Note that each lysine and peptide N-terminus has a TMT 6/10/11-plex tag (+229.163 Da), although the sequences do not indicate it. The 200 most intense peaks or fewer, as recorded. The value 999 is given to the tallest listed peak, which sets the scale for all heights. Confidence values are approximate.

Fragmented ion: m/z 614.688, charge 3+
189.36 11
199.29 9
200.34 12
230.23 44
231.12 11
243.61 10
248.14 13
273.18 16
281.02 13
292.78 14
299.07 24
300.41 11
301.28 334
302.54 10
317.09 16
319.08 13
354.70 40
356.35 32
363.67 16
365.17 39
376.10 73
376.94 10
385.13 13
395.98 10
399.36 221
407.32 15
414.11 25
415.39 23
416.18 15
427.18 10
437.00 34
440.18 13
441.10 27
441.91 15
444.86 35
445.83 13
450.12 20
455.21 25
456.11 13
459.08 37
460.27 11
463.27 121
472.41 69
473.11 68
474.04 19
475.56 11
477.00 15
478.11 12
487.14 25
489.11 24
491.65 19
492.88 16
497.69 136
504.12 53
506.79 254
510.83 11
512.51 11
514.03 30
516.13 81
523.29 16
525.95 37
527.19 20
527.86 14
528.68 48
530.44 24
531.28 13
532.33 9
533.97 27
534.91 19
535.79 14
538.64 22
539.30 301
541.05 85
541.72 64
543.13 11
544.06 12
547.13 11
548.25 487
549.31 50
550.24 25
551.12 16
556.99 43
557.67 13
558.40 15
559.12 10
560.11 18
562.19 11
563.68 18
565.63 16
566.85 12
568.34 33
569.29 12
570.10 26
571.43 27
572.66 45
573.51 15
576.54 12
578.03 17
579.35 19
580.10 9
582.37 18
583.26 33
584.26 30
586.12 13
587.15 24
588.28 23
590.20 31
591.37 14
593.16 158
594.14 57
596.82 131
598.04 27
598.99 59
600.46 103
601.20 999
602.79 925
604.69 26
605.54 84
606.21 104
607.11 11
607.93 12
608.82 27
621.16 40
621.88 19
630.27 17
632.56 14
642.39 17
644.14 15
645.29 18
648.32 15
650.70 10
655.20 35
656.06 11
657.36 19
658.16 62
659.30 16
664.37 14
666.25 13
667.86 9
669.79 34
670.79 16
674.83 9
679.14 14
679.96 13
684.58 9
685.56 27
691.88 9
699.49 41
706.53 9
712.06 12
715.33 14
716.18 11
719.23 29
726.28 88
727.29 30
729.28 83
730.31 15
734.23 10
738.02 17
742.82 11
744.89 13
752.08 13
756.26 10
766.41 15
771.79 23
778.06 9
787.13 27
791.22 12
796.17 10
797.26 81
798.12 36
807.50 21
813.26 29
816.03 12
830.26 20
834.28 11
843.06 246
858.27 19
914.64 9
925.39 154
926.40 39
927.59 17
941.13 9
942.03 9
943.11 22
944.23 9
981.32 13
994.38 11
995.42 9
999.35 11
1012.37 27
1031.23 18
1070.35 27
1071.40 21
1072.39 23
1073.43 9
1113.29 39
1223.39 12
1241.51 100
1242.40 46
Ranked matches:
- PQISAAQSTQPQK (prob. 0.99)
Mods: only the fixed ones | Formula: C74[13C]8H138N20[15N]2O25 | Monoisotopic mass: 1841.0413 Da | Matched intensity: 41% | Bonds covered: 11 of 12 | Protein: Ubiquitin-associated protein 2 (UBAP2, Q5T6F2) | Residues: 17-29 | Organism: Homo sapiens | Neutral mass: 1841.042 Da
Annotated peaks: a(1) at 299.07 | y(3)++ at 301.28 | y(1) at 376.10 | y(1) isotope at 376.94 | b(6)++ at 399.36 | b(2) at 455.21 | y(6)++ at 459.08 | b(7)++ at 463.27 | y(2)-NH3 at 487.14 | b(8)-H2O++ at 497.69 | y(2) at 504.12 | b(8)++ at 506.79 | b(9)-H2O++ at 548.25 | b(3) at 568.34 | b(3) isotope at 569.29 | y(3)-H2O at 583.26 | y(3) at 601.20 | b(10)++ at 621.16 | b(4) at 655.20 | b(4) isotope at 656.06 | b(5) at 726.28 | b(5) isotope at 727.29 | y(4) at 729.28 | y(4) isotope at 730.31 | b(6) at 797.26 | b(6) isotope at 798.12 | y(5) at 830.26 | b(7) at 925.39 | b(7) isotope at 926.40 | b(8) at 1012.37 | b(10) at 1241.51 | b(10) isotope at 1242.40

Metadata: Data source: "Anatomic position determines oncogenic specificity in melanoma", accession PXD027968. Species: Homo sapiens. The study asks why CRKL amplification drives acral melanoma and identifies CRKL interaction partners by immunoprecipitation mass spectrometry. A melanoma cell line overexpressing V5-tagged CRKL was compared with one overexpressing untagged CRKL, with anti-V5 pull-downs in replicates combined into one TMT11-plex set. Protease: trypsin. For these measurements the instrument was Orbitrap Fusion Lumos and fragmentation was done by CID. Expect fragment mass errors of up to 0.5 m/z.